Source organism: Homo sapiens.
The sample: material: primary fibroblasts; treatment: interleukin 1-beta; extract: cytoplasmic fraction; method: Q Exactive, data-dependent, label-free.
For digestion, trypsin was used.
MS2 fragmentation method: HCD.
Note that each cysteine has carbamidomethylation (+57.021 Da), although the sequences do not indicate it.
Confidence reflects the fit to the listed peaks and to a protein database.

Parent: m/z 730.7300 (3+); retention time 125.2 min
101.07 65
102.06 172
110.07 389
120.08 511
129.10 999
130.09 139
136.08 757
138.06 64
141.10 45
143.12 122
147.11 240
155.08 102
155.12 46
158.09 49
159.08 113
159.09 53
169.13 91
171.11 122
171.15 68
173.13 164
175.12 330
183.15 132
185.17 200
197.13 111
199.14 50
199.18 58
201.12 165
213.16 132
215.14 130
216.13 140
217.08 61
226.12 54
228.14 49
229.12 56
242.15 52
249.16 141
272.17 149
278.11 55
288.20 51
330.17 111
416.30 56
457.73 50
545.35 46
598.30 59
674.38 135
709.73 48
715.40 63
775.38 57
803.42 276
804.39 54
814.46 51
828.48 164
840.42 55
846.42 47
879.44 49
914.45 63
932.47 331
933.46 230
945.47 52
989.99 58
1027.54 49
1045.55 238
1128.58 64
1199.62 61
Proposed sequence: IGISKSELVAM[Oxidation]LEEEELRK
Confidence in the match: firm
Could also be: none close
Mods: oxidation on M11
Monoisotopic mass: 2189.1613 Da
Share of listed intensity explained: 41%
Species: Homo sapiens
Measured neutral mass: 2189.168 Da
What each peak is: E immonium 102.06; y1-H2O 129.10; y1-NH3 130.09; a2 143.12; y1 147.11; b2 171.11; int. SEL 330.17; y3 416.30; y7-H2O 2+ 457.73; y5 674.38; b7 715.40; y6 803.42; b8 828.48; y14 2+ 846.42; b16-NH3 2+ 879.44; y7-H2O 914.45; y7 932.47; y16-NH3 2+ 945.47; y8-H2O 1027.54; y8 1045.55; b11-NH3 1128.58; y10-CH4SO 1199.62